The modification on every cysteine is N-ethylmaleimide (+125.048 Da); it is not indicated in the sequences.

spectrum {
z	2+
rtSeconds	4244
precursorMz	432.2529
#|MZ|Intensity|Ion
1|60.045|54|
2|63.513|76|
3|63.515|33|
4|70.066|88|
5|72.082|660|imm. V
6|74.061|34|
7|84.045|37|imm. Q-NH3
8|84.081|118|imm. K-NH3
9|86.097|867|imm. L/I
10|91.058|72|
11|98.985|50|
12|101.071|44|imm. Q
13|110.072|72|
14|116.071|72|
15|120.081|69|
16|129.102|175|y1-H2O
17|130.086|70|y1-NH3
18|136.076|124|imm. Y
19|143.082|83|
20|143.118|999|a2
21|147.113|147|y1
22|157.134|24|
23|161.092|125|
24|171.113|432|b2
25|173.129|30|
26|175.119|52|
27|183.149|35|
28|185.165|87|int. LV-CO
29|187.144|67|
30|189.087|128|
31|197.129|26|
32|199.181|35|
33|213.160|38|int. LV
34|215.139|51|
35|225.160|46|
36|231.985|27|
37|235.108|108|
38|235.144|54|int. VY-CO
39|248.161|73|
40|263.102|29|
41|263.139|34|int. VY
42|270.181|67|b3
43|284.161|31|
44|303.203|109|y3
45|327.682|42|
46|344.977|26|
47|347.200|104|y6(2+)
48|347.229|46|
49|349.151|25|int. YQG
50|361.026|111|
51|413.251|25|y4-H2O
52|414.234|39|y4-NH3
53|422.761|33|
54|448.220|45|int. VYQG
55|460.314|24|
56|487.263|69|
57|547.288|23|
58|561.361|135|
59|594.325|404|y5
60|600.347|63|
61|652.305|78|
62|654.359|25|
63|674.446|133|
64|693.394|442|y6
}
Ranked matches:
1. GLVYQGVK 0.85
Modified residues: none
Share of listed intensity explained: 68%
Backbone bonds with an ion: 4 of 7
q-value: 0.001
Another precursor seems to contribute: STITIVTK, charge 2, m/z 431.77; its peaks: 189.087 -> b2; 248.161 -> y2; 347.229 -> y3; 460.314 -> y4; 561.361 -> y5; 674.446 -> y6

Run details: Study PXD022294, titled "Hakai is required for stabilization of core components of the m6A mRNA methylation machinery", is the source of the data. Species of origin: Drosophila melanogaster. The sample: strain: S2R+; material: cells; genotype: control knockdown (lacZ dsRNA). The sample was digested using trypsin. Instrument: Q Exactive Plus, HCD.